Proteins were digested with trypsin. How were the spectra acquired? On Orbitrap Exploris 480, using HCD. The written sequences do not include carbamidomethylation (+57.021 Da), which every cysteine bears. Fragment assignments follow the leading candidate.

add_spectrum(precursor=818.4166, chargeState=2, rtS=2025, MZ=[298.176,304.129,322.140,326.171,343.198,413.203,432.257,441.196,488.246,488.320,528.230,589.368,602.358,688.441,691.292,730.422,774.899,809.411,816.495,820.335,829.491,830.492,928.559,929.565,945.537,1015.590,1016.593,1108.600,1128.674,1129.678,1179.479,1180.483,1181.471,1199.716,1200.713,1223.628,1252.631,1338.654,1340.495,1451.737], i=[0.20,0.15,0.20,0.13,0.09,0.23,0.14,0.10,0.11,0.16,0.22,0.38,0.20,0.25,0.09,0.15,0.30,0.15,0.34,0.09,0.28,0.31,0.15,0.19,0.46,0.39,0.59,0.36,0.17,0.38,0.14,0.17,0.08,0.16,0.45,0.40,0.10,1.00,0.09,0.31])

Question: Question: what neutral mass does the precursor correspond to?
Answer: It comes to 1634.819 Da, via (m/z − 1.00728) × 2.

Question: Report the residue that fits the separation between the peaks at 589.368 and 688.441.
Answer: The peaks are 99.073 apart, matching valine (V) with residue mass 99.068.

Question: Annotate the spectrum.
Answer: 488.320 (y4); 589.368 (y5 +T); 688.441 (y6 +V); 816.495 (y7 +Q); 945.537 (y8 +E); 1108.600 (y9 +Y); 1223.628 (y10 +D); 1338.654 (y11 +D); 1451.737 (y12 +I); 774.899 (y13 2+ +P); 298.176 (b3 +SPI); 413.203 (b4 +D); 528.230 (b5 +D); 691.292 (b6 +Y); 820.335 (b7 +E); 809.411 (precursor-H2O 2+); 326.171 (internal PID); 441.196 (internal PIDD)

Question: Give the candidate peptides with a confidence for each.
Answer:
#1 SPIDDYEQVTSLLR - very strong
Probably co-isolated: YGTIALSVVQGIGISR, 2+, precursor 817.47. Ions: 322.140 (b3); 432.257 (y4); 602.358 (y6); 730.422 (y7); 829.491 (y8); 928.559 (y9); 1015.590 (y10); 1128.674 (y11); 1199.716 (y12)